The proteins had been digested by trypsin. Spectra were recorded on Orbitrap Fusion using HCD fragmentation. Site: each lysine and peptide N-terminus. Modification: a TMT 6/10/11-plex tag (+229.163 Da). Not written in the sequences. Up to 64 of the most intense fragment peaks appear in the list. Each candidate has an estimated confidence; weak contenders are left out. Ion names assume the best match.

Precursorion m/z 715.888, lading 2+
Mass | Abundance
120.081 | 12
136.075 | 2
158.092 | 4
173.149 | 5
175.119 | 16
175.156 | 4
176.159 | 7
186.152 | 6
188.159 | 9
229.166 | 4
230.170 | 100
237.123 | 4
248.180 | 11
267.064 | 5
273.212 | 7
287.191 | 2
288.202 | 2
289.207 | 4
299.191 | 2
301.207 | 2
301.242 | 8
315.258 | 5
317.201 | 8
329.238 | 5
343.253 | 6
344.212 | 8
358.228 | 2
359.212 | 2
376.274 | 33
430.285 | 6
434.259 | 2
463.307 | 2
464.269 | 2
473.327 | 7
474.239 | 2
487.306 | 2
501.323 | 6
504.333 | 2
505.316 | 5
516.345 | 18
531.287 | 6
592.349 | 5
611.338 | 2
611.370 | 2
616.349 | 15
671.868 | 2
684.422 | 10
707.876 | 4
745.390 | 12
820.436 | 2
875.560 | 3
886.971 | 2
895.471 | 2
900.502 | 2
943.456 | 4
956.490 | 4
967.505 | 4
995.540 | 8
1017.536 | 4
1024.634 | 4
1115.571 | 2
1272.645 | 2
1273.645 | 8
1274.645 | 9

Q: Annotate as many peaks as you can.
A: y1 (376.274), y2 (505.316), y3 (592.349), y5 (820.436), y6 (967.505), b1 (317.201), b2 (464.269), b3 (611.338), y2-H2O (487.306), a1 (289.207), imm(F) (120.081), whole tag (230.170)

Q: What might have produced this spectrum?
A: SFFNNSEK
Match confidence: 98%
Lower-ranked matches: none

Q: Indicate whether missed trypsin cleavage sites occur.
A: The peptide contains none.

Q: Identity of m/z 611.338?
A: At m/z 611.338 the ion is b3, which denotes the first 3 residues (SFF), charge 1+.